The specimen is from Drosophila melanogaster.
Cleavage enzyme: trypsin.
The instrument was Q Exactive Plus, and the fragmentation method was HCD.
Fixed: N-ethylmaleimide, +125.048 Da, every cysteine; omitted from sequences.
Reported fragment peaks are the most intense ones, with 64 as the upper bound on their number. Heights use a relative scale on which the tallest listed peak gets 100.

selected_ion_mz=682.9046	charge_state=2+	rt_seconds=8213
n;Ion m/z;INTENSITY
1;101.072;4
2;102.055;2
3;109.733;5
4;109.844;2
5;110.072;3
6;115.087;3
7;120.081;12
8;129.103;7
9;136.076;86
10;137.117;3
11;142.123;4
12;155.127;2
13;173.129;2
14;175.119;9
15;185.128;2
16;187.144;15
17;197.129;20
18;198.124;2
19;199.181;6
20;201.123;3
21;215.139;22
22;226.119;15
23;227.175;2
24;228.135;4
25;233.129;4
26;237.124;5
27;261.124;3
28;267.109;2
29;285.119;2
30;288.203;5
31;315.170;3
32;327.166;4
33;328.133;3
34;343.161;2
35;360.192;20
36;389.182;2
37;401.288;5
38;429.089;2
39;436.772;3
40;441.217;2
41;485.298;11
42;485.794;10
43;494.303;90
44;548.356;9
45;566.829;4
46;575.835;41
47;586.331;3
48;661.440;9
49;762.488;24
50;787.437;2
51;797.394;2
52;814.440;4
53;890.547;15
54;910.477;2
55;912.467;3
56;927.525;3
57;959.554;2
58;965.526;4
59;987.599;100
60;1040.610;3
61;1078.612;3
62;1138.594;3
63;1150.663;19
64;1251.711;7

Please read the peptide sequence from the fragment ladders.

The neutral mass is 1363.795 Da for the 2+ precursor at m/z 682.9046.

From a start of water plus a proton (19.018), the y ions read from the C-terminal end:
y1 175.119: +156.101 = R
y2 288.203: +113.084 = L/I
y3 401.288: +113.085 = L/I
y4 548.356: +147.068 = F
y5 661.440: +113.084 = L/I
y6 762.488: +101.048 = T
y7 890.547: +128.059 = Q
y8 987.599: +97.052 = P
y9 1150.663: +163.064 = Y
y10 1251.711: +101.048 = T
What remains between the final y ion and the whole peptide (MH+)? 113.09 = L/I

Record: peptide ITYPQTLFLLR, matched; mass 1363.786 Da, calculated. Caveat: nothing in these steps tells L from I.

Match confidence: 99%
Fragment assignments: 175.119 [y(1) +R], 288.203 [y(2) +L], 401.288 [y(3) +L], 548.356 [y(4) +F], 661.440 [y(5) +L], 762.488 [y(6) +T], 890.547 [y(7) +Q], 987.599 [y(8) +P], 494.303 [y(8) 2+], 1150.663 [y(9) +Y], 575.835 [y(9) 2+], 1251.711 [y(10) +T], 215.139 [b(2) +IT], 436.772 [y(7)-H2O 2+], 485.298 [y(8)-H2O 2+], 485.794 [y(8)-NH3 2+], 566.829 [y(9)-H2O 2+], 197.129 [b(2)-H2O], 360.192 [b(3)-H2O], 187.144 [a(2)], 198.124 [internal-PQ-CO], 199.181 [internal-LL-CO], 226.119 [internal-PQ], 227.175 [internal-LL], 233.129 [internal-YP-CO], 261.124 [internal-YP], 327.166 [internal-PQT], 389.182 [internal-YPQ], 101.072 [Q immonium], 120.081 [F immonium], 136.076 [Y immonium]